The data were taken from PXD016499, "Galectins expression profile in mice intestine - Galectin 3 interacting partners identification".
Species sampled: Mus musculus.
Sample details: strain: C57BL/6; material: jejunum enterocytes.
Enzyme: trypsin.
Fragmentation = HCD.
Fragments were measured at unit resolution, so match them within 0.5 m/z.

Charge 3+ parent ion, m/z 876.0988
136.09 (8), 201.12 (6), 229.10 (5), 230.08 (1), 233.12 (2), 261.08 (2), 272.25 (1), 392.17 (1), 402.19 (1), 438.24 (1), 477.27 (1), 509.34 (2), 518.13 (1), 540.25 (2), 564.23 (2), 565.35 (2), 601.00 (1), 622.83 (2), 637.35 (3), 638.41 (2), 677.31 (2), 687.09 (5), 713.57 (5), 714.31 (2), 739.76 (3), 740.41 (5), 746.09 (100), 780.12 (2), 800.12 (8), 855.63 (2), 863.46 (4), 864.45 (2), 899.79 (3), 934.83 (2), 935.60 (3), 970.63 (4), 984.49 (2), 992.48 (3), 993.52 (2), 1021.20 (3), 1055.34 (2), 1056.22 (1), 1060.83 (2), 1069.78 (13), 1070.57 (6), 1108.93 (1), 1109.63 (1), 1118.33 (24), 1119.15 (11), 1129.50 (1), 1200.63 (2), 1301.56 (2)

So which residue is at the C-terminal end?
Arginine (R).

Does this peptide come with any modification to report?
The answer is no.

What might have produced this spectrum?
DIYPPTAAAQPSLTAHEWLSGMNR
Posterior probability: 99%

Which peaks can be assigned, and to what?
136.09 = Y immonium, 201.12 = a2, 229.10 = b2, 564.23 = y5, 746.09 = y21+++, 800.12 = y14++ or y22+++, 863.46 = y7, 864.45 = y7 isotope, 970.63 = y18++, 992.48 = y8, 993.52 = y8 isotope, 1021.20 = y19++, 1069.78 = y20++, 1118.33 = y21++

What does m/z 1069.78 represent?
The peak at m/z 1069.78 comes from y20++, that is, the last 20 residues (PTAAAQPSLTAHEWLSGMNR), charge 2+.

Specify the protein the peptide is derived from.
Coronin-2A (Coro2a, Q8C0P5), residues 367 to 390.

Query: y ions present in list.
y5, y7, y8, y18, y19, y20 and y21.